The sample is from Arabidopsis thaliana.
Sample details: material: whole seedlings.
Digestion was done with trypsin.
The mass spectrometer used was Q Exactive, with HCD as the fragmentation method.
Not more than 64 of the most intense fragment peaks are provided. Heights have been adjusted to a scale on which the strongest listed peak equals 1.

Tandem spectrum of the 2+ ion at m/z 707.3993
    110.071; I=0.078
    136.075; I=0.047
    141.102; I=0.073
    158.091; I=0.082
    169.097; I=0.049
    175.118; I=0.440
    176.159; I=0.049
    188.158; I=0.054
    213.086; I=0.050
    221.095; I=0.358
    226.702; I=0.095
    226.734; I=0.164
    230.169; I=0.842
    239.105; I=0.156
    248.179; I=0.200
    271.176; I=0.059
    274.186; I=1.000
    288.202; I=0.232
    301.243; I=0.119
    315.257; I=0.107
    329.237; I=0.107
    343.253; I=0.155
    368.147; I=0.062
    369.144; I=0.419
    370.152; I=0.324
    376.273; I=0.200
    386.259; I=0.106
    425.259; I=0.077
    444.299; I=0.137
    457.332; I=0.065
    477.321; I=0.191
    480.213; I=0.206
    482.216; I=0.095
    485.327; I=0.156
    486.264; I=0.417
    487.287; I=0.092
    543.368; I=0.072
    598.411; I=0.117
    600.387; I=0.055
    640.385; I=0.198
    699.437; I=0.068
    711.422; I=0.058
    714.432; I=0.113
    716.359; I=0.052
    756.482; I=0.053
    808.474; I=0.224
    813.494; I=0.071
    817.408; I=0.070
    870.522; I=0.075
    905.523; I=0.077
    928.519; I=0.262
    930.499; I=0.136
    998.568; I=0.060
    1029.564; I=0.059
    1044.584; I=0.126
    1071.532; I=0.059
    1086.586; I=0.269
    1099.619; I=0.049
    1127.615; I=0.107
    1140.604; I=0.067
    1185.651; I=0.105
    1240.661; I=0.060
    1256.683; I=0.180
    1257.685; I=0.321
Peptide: (+229.16)-LTVGNVDPDVR
Estimated probability: 90%
Monoisotopic mass: 1412.7826 Da
Error: +1.0 ppm
Intensity explained: 38%
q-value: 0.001
Fragment annotation:
175.12: y1+
274.19: y2+
486.26: y4+
1071.53: y10+
343.25: b1+
444.30: b2+
543.37: b3+
600.39: b4+
714.43: b5+
813.49: b6+
928.52: b7+
1140.60: b9+
158.09: y1-NH3+
315.26: a1+
230.17: cleaved tag
Likely interfering peptide: (+229.16)-VGVLTGNAGEIR, 2+, precursor 707.91. Ions: y2+ 288.20, b2+ 386.26, b3+ 485.33, b4+ 598.41, y7+ 716.36, b6+ 756.48, y8+ 817.41, b7+ 870.52, y9+ 930.50, b9+ 998.57, y10+ 1029.56, y11+ 1086.59, b10+ 1127.62